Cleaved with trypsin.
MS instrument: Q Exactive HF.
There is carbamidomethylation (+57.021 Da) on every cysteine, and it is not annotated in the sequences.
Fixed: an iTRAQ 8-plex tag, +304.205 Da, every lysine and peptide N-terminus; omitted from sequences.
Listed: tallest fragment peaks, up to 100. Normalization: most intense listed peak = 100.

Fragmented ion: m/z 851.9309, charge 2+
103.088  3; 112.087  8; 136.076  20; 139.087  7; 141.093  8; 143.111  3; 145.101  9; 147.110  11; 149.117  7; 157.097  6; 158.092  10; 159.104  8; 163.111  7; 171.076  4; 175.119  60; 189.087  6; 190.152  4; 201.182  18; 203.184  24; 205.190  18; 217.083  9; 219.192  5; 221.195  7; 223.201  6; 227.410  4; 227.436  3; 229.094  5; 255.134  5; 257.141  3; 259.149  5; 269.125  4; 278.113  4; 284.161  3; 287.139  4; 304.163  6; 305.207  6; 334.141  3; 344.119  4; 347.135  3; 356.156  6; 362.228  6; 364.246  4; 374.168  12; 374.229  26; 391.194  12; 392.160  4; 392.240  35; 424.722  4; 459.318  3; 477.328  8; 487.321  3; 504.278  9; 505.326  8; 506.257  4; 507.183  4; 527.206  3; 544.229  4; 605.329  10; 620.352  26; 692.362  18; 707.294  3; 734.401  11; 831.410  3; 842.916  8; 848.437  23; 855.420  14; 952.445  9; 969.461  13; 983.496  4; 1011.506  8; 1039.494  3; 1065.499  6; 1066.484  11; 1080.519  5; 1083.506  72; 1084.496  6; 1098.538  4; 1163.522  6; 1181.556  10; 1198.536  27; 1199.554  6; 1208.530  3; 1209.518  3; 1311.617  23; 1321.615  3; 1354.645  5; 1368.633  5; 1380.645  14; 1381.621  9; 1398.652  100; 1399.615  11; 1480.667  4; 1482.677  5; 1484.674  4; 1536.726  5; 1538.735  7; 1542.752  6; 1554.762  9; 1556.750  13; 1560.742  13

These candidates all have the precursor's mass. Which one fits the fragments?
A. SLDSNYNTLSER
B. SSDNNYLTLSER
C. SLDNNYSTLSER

Choice C, SLDNNYSTLSER.

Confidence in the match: confident
Peak identities: 112.087 Imm-R-NH3; 136.076 Imm-Y; 158.092 y1-NH3; 171.076 internal ST-H2O; 175.119 y1; 189.087 internal ST; 217.083 internal SE; 229.094 internal NN; 278.113 internal NY; 287.139 y2-NH3; 304.163 y2; 344.119 internal DNN; 364.246 a1; 374.168 y3-NH3; 391.194 y3; 392.240 b1; 477.328 a2; 487.321 b2-H2O; 504.278 y4; 505.326 b2; 507.183 internal DNNY; 605.329 y5; 620.352 b3; 692.362 y6; 734.401 b4; 831.410 b5-NH3; 842.916 parent-H2O^2; 848.437 b5; 855.420 y7; 952.445 y8-NH3; 969.461 y8; 1011.506 b6; 1065.499 y9-H2O; 1066.484 y9-NH3; 1080.519 b7-H2O; 1083.506 y9; 1098.538 b7; 1198.536 y10; 1311.617 y11